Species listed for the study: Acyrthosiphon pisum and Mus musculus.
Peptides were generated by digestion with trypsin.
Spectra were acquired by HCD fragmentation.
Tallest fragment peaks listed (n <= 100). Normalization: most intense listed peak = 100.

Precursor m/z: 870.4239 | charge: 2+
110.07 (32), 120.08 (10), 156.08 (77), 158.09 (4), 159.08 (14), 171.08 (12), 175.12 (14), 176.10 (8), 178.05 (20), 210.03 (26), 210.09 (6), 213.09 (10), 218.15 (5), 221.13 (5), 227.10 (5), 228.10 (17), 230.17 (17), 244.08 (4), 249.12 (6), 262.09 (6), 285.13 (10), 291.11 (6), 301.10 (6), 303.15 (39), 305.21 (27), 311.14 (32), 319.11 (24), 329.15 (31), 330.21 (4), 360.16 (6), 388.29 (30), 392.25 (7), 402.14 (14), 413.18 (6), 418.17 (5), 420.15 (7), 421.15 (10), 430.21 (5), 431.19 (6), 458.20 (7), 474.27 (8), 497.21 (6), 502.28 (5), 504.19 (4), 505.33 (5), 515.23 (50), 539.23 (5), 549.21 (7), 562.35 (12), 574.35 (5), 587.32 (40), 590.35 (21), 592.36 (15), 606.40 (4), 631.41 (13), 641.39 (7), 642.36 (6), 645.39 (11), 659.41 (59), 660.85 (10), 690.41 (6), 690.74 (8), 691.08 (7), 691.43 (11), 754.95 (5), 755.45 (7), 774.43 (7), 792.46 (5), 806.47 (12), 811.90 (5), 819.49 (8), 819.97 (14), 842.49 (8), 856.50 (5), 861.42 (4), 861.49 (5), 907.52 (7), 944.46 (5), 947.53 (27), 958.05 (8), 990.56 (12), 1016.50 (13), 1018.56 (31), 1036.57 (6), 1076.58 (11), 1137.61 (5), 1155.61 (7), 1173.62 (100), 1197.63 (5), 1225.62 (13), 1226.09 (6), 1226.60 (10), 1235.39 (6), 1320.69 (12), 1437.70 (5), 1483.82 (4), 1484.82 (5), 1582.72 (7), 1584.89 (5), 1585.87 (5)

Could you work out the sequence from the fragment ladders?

The precursor at m/z 870.4239, charge 2+, has a neutral mass of 1738.833 Da.

y series, reading in from the C-terminus, initial value water plus a proton (19.018):
y1 156.08: +137.06 = H
y2 303.15: +147.07 = F
y3 418.17: +115.02 = D
y4 515.23: +97.06 = P
y5 947.53: +432.30 = K(+304.21)
y6 1076.58: +129.05 = E
y7 1173.62: +97.04 = P
y8 1320.69: +147.07 = F
From the last y ion to the intact peptide (MH+): 419.15 = residues not identified by this step

b ladder as read from the N-terminus, with a proton (1.007) as the base:
b2 159.08: +158.07 = a gap, perhaps A + S, or G + T
b3 319.11: +160.03 = C(+57.02)
b4 420.15: +101.04 = T
b ion 1225.62: +805.47 = residues not identified by this step
b ion 1437.70: +212.08 = a gap, perhaps D + P
Mass difference, last b ion to MH+ minus H2O: 284.13 = a gap, perhaps F + H

So far the sequence reads [158.07 Da]C[Carbamidomethyl]TFPEK[TMTpro]PDFH, with masses in place of the unread parts.

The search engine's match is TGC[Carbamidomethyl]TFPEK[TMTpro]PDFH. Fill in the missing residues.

The gap of 158.07 is TG, calculated 158.069.
The whole peptide comes to 1738.831 Da, against 1738.833 measured.

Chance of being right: 99%
Peak annotations:
* 110.07 = imm. H
* 120.08 = imm. F
* 156.08 = y1
* 159.08 = b2
* 213.09 = int(PD)
* 221.13 = int(TF-CO)
* 227.10 = int(PE)
* 244.08 = int(C[Carbamidomethyl]T-H2O)
* 249.12 = int(TF)
* 262.09 = int(C[Carbamidomethyl]T)
* 285.13 = y2-H2O
* 291.11 = a3
* 301.10 = b3-H2O
* 303.15 = y2
* 305.21 = whole tag
* 319.11 = b3
* 360.16 = int(PDF)
* 402.14 = b4-H2O
* 418.17 = y3
* 420.15 = b4
* 497.21 = y4-H2O
* 515.23 = y4
* 549.21 = b5-H2O
* 562.35 = int(EK[TMTpro])
* 587.32 = y7++
* 641.39 = int(PEK[TMTpro]-H2O)
* 645.39 = int(K[TMTpro]PD)
* 659.41 = int(PEK[TMTpro])
* 660.85 = y8++
* 774.43 = int(EK[TMTpro]PD)
* 792.46 = int(K[TMTpro]PDF)
* 806.47 = int(FPEK[TMTpro])
* 861.42 = precursor-H2O++
* 947.53 = y5
* 1018.56 = int(PEK[TMTpro]PDF)
* 1076.58 = y6
* 1155.61 = y7-H2O
* 1173.62 = y7
* 1197.63 = a8
* 1225.62 = b8
* 1320.69 = y8
* 1437.70 = b10